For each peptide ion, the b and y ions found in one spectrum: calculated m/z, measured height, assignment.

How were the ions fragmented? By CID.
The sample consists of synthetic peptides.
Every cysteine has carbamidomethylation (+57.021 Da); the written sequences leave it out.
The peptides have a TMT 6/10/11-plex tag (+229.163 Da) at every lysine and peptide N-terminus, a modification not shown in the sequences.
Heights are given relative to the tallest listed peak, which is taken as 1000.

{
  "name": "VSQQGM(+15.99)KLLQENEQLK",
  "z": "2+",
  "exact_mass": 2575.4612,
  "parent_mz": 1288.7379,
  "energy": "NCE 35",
  "mzs": [860.504, 1101.104, 1117.605, 1124.622, 1230.689, 1459.871],
  "intensities": [500, 500, 1000, 500, 500, 500],
  "ann": ["y5", "b15^2+", "y7", "y15^2+", "y8", "b9"]
}

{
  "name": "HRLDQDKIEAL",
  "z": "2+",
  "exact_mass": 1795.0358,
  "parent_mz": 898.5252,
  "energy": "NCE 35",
  "mzs": [367.229, 497.767, 523.330, 636.414, 637.364, 676.396, 715.414, 732.938, 751.441, 797.459, 802.524, 832.978, 879.500, 917.551, 994.527, 1045.609, 1160.636, 1273.720, 1429.821],
  "intensities": [20, 20, 40, 30, 30, 230, 30, 240, 750, 1000, 820, 320, 50, 40, 880, 430, 40, 50, 10],
  "ann": ["b1", "b6^2+", "b2", "b3", "y9^2+", "b7^2+", "y10^2+", "b8^2+", "b4", "b9^2+", "y5", "b10^2+", "b5", "y6", "b6", "y7", "y8", "y9", "y10"]
}

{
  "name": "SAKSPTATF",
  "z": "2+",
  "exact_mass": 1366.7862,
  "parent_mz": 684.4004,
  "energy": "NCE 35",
  "mzs": [267.134, 317.202, 388.239, 416.768, 465.295, 515.818, 536.271, 551.337, 601.861, 623.304, 745.497, 832.529, 980.561, 1030.630, 1051.599, 1101.667],
  "intensities": [30, 80, 60, 170, 20, 1000, 90, 1000, 790, 50, 140, 170, 80, 30, 110, 50],
  "ann": ["y2", "b1", "b2", "b4^2+", "b5^2+", "b6^2+", "y5", "b7^2+", "b8^2+", "y6", "b3", "b4", "y7", "b6", "y8", "b7"]
}

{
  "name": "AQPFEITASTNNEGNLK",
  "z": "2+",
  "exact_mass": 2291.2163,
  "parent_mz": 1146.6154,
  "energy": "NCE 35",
  "mzs": [376.276, 429.266, 489.360, 526.319, 603.403, 660.424, 673.387, 689.362, 789.467, 802.430, 810.426, 903.510, 915.514, 932.486, 1016.561, 1017.553, 1087.599, 1118.600, 1174.631, 1205.632, 1275.678, 1276.669, 1377.717, 1389.721, 1490.801, 1503.764, 1619.844, 1632.807, 1689.828, 1766.912, 1803.871, 1863.965, 1916.955, 1992.024],
  "intensities": [230, 560, 140, 50, 80, 510, 170, 10, 150, 1000, 10, 180, 600, 40, 310, 450, 400, 340, 130, 590, 60, 430, 720, 100, 370, 90, 80, 180, 20, 30, 60, 410, 150, 20],
  "ann": ["y1", "b2", "y2", "b3", "y3", "y4", "b4", "y11^2+", "y5", "b5", "y13^2+", "y6", "b6", "y15^2+", "b7", "y7", "b8", "y8", "b9", "y9", "b10", "y10", "y11", "b11", "y12", "b12", "y13", "b13", "b14", "y14", "b15", "y15", "b16", "y16"]
}